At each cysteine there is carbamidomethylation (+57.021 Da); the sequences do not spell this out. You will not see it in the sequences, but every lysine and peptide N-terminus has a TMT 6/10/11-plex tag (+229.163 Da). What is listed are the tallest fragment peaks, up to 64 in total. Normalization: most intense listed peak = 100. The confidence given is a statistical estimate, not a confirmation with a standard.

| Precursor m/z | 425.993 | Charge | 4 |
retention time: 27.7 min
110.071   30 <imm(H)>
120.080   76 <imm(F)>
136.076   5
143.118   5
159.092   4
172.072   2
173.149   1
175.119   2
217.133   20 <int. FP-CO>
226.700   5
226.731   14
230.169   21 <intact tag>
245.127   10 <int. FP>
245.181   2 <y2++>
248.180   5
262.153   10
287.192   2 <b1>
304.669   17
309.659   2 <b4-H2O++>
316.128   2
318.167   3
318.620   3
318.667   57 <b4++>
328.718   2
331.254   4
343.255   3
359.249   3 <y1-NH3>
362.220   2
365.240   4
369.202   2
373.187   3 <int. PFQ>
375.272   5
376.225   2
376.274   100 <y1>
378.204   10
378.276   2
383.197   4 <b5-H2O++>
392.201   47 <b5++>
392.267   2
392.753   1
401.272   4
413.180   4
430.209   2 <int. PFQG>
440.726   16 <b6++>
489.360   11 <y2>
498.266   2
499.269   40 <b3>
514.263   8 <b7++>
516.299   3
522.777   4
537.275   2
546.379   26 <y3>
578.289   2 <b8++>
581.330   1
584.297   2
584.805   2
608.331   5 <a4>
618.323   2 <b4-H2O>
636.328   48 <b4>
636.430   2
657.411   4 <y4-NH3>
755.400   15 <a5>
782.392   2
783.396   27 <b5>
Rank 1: GPDHFPFQGLK
Match confidence: firm
Alternatives: none found
Calculated mass: 1699.9452 Da
Bonds covered: 9 of 10
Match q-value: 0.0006
Precursor neutral mass: 1699.943 Da
Order not shown by the fragments: P2-D3

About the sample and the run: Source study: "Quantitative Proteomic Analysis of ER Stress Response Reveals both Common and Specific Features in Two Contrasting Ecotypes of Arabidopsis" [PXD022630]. Species sampled: Arabidopsis thaliana. Recorded for this sample: material: whole seedlings. Digest: trypsin. Mass spectrometer Q Exactive, fragmentation HCD.